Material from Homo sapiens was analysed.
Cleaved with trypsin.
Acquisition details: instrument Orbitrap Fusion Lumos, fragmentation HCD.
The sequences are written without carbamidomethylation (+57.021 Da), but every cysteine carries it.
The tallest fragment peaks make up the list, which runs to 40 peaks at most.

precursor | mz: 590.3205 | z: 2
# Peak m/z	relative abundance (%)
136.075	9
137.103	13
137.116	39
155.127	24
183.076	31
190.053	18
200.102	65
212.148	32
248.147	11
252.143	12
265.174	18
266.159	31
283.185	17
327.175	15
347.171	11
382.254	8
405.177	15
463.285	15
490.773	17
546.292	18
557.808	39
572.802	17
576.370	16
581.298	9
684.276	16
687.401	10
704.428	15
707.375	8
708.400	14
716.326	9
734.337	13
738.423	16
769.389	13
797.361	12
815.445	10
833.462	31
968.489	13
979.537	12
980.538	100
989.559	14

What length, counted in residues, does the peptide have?
It contains 10 residues.

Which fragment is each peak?
y8 980.54; b2 200.10; y1-H2O 137.12; y2 212.15; b2-NH3 183.08; y7 833.46; y1 155.13; y9-NH3^2 546.29; y8^2 490.77; y5 576.37; int(QFE) 405.18; y4 463.29; y6 704.43; y3 327.18; b8 968.49; int(K[Label:13C(6)15N(2)]D) 252.14; b3 347.17; y6-NH3 687.40

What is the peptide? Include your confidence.
AQFEQLK[Label:13C(6)15N(2)]DGK[Label:13C(6)15N(2)]
Match probability: 99%

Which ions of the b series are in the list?
b2, b3 and b8.

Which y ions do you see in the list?
y1, y2, y3, y4, y5, y6, y7 and y8.

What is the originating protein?
Plectin (PLEC, Q15149), residues 3463 to 3472.